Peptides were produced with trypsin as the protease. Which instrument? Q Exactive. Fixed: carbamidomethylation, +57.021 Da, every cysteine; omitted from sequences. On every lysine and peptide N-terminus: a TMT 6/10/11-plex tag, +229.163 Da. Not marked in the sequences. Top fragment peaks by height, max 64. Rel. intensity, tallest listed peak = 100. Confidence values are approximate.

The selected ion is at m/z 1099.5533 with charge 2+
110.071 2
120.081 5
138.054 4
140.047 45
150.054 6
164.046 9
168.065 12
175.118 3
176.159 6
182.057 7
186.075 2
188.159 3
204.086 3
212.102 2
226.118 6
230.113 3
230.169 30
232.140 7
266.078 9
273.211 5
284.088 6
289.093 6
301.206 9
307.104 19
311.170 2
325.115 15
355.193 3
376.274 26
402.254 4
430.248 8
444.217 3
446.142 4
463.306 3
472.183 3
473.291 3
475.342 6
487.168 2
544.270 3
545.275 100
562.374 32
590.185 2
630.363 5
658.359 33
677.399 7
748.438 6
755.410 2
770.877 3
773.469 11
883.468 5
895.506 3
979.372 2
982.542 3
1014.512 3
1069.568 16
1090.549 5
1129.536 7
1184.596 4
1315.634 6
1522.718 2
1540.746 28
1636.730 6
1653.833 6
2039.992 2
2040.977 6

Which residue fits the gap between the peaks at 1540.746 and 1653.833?
Subtraction gives 113.087, which matches the residue mass of leucine or isoleucine (L/I) (113.084).

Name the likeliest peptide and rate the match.
AEDIPQMDSSFADSVK, 0.99

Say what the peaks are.
545.275	b3+
658.359	b4+
562.374	y3+
230.169	intact tag
1540.746	y12+
376.274	y1+
1069.568	y8+
301.206	b1+
430.248	b2+
1129.536	b8+
677.399	y4+
1636.730	b13+
1653.833	y13+
475.342	y2+
226.118	int PQ
1315.634	y10+
748.438	y5+
630.363	a4+
1090.549	p-H2O++
120.081	imm(F)
883.468	b6+
273.211	a1+
1184.596	y9+
402.254	a2+
472.183	int PQMD
770.877	y12++
982.542	y7+
895.506	y6+
1014.512	b7+
755.410	b5+

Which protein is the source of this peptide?
C2 domain-containing protein (NEMVEDRAFT_v1g50027, A7SHC4), residues 165 to 180.

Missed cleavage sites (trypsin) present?
Missed cleavages: none.